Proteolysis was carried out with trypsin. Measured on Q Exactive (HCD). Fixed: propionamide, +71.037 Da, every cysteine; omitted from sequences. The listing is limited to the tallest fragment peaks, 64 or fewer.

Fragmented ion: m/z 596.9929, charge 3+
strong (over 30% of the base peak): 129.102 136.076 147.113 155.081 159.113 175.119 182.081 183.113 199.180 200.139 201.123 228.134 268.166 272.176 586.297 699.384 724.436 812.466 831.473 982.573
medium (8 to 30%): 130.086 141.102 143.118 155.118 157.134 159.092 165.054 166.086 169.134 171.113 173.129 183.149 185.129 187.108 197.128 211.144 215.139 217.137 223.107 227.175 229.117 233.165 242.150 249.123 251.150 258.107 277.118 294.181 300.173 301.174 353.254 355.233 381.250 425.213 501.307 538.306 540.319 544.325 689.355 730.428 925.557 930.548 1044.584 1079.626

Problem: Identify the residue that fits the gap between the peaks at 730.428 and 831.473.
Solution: The two peaks differ by 101.045; this matches threonine (T), residue mass 101.048.

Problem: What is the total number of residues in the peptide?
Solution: 15 amino acid residues.

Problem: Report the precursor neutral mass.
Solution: 1787.957 Da, where the mass equals 3 times (m/z − 1.00728).

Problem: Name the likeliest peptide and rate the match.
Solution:
1) NLQEFLNVTSVHLFK (prob. 99%)

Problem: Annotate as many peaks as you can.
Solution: 129.102 -> y1-H2O, 130.086 -> y1-NH3, 147.113 -> y1, 200.139 -> a2, 228.134 -> b2, 294.181 -> y2, 544.325 -> y4, 730.428 -> y6, 831.473 -> y7, 930.548 -> y8, 1044.584 -> y9

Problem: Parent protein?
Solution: Coagulation factor XIII A chain (F13A1, P00488), residues 41 to 55.

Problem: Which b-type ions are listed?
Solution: b2.

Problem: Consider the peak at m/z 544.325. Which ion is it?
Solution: m/z: 544.325 | Ion: y4 | Description: the last 4 residues (HLFK), charge 1+